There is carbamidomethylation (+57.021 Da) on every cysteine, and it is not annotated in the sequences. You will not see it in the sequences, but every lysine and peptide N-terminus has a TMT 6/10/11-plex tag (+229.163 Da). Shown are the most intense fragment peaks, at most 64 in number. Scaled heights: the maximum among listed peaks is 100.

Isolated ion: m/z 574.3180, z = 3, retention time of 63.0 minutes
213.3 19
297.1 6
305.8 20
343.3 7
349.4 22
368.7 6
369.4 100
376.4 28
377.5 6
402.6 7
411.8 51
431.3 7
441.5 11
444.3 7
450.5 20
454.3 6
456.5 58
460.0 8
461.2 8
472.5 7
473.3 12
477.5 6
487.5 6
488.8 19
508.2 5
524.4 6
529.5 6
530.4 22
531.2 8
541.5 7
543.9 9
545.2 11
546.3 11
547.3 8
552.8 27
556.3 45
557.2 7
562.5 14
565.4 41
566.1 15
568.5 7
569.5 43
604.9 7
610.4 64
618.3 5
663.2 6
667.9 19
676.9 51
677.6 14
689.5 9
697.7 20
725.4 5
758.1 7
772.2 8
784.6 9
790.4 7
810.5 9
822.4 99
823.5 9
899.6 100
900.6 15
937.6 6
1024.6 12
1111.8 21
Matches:
1. ILIQSDPDPGSPPR | 99%
Mods: only the fixed ones; Precursor mass error: -2.1 ppm; Explained intensity: 63%; Precursor neutral mass: 1719.932 Da; Order taken from the database: P9-S11, P12-R14
Matched peaks: 369.4 y(3); 899.6 b(6); 822.4 y(8); 610.4 y(6); 456.5 y(4) or b(2); 411.8 y(8)^2+; 676.9 b(11)^2+; 556.3 b(8)^2+; 569.5 b(3); 349.4 b(4)^2+; 1111.8 b(8); 305.8 y(6)^2+; 450.5 b(6)^2+; 697.7 b(4); 900.6 b(6) iso1; 1024.6 y(10); 784.6 b(5); 823.5 y(8) iso1; 343.3 b(1); 541.5 a(3); 937.6 y(9); 725.4 y(7)

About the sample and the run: This sample is of Mus musculus origin. Sample details: strain: Diversity Outbred; material: heart; mixed in run: 10 mice of ages 6, 12 and 18 months, both sexes. The digesting enzyme was trypsin. Acquisition: CID on Orbitrap Fusion. Low-resolution MS/MS; allow 0.5 m/z on fragment masses.